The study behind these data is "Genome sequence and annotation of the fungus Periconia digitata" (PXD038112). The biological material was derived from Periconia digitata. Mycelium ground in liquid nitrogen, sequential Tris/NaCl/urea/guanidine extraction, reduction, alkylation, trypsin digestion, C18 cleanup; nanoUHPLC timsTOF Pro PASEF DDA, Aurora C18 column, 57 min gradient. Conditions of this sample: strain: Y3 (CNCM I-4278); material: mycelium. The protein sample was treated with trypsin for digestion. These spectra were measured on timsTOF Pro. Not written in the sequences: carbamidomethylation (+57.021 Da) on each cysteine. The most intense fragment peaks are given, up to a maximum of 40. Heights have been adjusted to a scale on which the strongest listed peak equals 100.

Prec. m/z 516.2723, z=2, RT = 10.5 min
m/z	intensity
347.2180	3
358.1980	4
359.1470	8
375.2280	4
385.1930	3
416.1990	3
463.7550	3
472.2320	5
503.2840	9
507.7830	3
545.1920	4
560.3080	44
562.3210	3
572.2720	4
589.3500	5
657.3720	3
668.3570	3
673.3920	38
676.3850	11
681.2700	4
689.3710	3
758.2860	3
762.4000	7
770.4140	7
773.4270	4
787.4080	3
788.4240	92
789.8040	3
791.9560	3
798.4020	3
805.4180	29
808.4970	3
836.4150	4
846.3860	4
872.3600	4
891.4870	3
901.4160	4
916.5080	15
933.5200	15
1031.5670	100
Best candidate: DKDLGQLSR [99%]
Molecular formula: C42H74N14O16
Monoisotopic mass: 1030.5407 Da
Source protein: Casein kinase substrate phosphoprotein PP28 domain-containing protein (PDIGIT_LOCUS12188, A0A9W4XP18)
Protein's organism: Periconia digitata
Precursor neutral mass: 1030.530 Da
Order taken from the database: S8-R9
Peak identities: 358.20 -> y_3-NH3+, 359.15 -> b_3+, 375.23 -> y_3+, 472.23 -> b_4+, 503.28 -> y_4+, 560.31 -> y_5+, 673.39 -> y_6+, 770.41 -> b_7+, 788.42 -> y_7+, 916.51 -> y_8+